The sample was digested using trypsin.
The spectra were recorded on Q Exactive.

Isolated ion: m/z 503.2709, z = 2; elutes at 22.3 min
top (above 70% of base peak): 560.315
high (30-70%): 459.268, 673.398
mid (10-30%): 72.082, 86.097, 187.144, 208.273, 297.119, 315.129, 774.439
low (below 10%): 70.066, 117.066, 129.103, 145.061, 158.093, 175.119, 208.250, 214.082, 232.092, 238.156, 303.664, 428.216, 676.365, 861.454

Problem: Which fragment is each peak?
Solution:
72.08  Imm-V
86.10  Imm-L/I
117.07  a2
145.06  b2
158.09  y1-NH3
175.12  y1
214.08  b3-H2O
232.09  b3
315.13  b4-H2O
428.22  b5-H2O
459.27  y4
560.32  y5
673.40  y6
774.44  y7

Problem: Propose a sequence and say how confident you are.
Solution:
1. SGSTITGQVR	high